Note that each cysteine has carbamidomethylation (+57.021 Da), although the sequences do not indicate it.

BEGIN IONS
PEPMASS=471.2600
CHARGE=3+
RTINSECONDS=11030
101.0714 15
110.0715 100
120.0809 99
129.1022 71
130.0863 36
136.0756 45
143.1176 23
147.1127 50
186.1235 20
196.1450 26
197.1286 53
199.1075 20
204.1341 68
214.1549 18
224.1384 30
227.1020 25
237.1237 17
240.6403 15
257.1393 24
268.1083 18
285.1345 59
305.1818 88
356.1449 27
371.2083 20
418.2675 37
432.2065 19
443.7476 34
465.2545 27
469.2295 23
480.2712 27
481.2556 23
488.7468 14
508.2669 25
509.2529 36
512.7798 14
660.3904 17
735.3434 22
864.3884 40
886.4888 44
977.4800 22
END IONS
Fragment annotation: {"y1": 147.1127, "y2": 204.1341, "y3": 305.1818, "y4": 418.2675, "y6": 660.3904, "y8": 886.4888, "y8(2+)": 443.7476, "y1-18": 129.1022, "y1-17": 130.0863, "y2-18": 186.1235, "b2-18": 224.1384, "b3-18": 371.2083, "b4-18": 508.2669, "b4-17": 509.2529, "b6-17": 735.3434, "b7-17": 864.3884, "b7-18(2+)": 432.2065, "b8-17": 977.4800, "b8-18(2+)": 488.7468, "a1": 101.0714, "a2": 214.1549, "precursor-18(3+)": 465.2545, "internal PE-28": 199.1075, "internal PE": 227.1020, "internal FH-28": 257.1393, "internal FH": 285.1345, "internal PEQ(deam)": 356.1449, "internal PEQ(deam)L": 469.2295, "immonium H": 110.0715, "immonium F": 120.0809}
Plausible peptides:
  QLFHPEQ(deam)LITGK - moderate
  QIFHPEQ(deam)LITGK - very low
I/L variants: identical fragment masses.

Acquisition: Origin (species): Homo sapiens. Sample conditions: material: formalin-fixed paraffin-embedded tumor tissue; clinical group: diffuse large B-cell lymphoma; mixed: patient tumor and super-SILAC cell line standard; extract: tryptic peptides, strong anion exchange fractionation. The protease used was trypsin. Method used for fragmentation: HCD.